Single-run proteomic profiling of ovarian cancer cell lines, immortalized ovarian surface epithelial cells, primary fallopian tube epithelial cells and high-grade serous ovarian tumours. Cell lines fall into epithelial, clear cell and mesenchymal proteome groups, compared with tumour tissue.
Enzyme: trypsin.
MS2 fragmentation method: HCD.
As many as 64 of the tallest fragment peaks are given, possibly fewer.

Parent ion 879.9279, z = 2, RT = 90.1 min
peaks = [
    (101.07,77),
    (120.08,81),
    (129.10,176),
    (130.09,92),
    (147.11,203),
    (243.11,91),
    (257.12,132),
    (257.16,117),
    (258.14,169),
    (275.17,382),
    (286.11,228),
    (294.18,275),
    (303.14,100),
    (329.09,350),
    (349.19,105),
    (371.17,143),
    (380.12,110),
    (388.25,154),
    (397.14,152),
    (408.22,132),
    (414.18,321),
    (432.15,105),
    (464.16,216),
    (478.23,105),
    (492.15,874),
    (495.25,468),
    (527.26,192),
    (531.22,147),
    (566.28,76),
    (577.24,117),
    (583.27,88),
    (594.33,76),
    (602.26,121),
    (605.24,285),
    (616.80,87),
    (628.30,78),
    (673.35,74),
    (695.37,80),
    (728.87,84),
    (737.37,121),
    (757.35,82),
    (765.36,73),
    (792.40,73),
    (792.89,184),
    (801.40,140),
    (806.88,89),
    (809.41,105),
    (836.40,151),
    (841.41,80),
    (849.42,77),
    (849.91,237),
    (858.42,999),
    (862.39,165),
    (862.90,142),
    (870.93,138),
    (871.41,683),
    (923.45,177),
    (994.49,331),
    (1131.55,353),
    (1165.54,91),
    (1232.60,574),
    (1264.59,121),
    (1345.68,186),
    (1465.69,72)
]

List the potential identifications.
(+43.01)-NQQITHANNTVSNFK [confident]

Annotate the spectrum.
871.41  p-NH3^2+
1232.60  y11
495.25  y4
1131.55  y10
994.49  y9
414.18  b3
294.18  y2
286.11  b2
147.11  y1
527.26  b4
1345.68  y12
792.89  y14-NH3^2+
923.45  y8
129.10  y1-H2O
397.14  b3-NH3
836.40  b7
801.40  y14^2+
870.93  p-H2O^2+
257.12  int(QQ)
408.22  y3
737.37  y13^2+
1264.59  b11
478.23  y4-NH3
809.41  y7
130.09  y1-NH3
1165.54  b10
806.88  b14^2+
583.27  b10^2+
616.80  y11^2+
728.87  y13-NH3^2+
120.08  Imm-F
695.37  y6
628.30  b5
101.07  Imm-Q
566.28  y10^2+
594.33  y5
673.35  y12^2+
765.36  b6

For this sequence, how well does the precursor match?
Error -1.9 ppm vs. calculated m/z 879.9295.

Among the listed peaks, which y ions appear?
y1, y2, y3, y4, y5, y6, y7, y8, y9, y10, y11, y12, y13 and y14.

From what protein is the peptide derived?
Heat shock protein 105 kDa (HSPH1, Q92598), residues 54 to 68.

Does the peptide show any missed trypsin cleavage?
No.